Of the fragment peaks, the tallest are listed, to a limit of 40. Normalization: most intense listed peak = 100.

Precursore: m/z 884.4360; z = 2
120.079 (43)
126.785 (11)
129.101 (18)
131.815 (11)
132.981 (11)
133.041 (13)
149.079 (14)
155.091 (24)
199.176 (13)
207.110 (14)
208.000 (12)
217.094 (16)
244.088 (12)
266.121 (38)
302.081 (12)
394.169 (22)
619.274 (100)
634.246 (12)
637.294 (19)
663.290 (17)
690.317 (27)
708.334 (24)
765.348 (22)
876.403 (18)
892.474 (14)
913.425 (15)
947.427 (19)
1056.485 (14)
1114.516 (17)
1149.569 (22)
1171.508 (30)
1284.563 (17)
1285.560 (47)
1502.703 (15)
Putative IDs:
1. HQASVNAIAWAPQSC[Carbamidomethyl]K - 99%
Modified residues: carbamidomethylation on C15
Formula: C76H118N24O23S
Calculated mass: 1766.8522 Da
Precursor error: +2.9 ppm
Explained intensity: 48%
Precursor neutral mass: 1766.857 Da
Residues whose order the peaks leave open: H1-Q2, A3-N6, P12-Q13, S14-K16
Matched peaks:
129.10 → y1-H2O
133.04 → imm C(cam)
266.12 → b2
394.17 → y3
619.27 → y5
637.29 → b6
690.32 → y6
708.33 → b7
876.40 → y7
947.43 → y8
1114.52 → y10-NH3
1149.57 → b11
1502.70 → y14

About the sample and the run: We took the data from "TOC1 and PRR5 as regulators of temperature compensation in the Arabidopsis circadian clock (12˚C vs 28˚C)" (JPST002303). The specimen is from Arabidopsis thaliana. The digestion used trypsin. The instrument was Orbitrap Exploris 480, and the fragmentation method was HCD.